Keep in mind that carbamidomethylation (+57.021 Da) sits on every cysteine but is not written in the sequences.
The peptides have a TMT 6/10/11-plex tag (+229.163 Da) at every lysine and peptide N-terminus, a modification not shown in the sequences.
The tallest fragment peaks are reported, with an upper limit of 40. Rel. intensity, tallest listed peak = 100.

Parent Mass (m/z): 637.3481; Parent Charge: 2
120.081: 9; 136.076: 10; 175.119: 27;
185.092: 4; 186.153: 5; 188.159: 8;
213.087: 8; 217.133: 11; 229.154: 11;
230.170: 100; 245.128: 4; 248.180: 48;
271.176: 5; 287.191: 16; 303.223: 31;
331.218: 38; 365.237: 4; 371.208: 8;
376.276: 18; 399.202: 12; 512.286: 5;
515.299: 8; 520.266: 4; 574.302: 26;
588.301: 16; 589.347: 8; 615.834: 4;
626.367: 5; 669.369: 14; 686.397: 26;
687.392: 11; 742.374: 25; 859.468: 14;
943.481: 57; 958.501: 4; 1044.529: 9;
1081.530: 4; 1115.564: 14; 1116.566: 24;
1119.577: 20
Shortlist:
1. TPCPGPFLR	99%
PTMs: only the fixed ones
Calculated monoisotopic mass: 1272.6852 Da
Precursor error: -2.8 ppm
Share of listed intensity explained: 57%
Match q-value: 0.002
Protein: Acetyl-coenzyme A synthetase, cytoplasmic (ACSS2, Q9NR19)
Measured neutral mass: 1272.682 Da
Stretches of unproven order: P2-C3, P6-L8
What each peak is: 230.170 is cleaved tag, 943.481 is y8, 331.218 is b1, 303.223 is a1, 175.119 is y1, 686.397 is y6, 742.374 is b5, 588.301 is b3, 669.369 is y6-NH3, 399.202 is PGPF internal, 120.081 is immonium F, 515.299 is y4-NH3, 589.347 is y5, 271.176 is y2-NH3, 512.286 is PGPFL internal

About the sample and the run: Organism of origin: Homo sapiens. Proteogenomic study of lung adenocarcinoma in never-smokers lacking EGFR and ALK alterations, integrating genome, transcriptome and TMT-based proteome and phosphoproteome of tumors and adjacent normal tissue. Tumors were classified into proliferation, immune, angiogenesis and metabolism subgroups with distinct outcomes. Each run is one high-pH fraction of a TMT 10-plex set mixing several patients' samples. Experimental condition: material: lung tissue; clinical group: never-smoker lung adenocarcinoma without EGFR or ALK alteration; extract: tryptic peptides, high-pH reversed-phase fraction, global proteome; fraction: 4. The digesting enzyme was trypsin. Spectra from Q Exactive, fragmentation method HCD.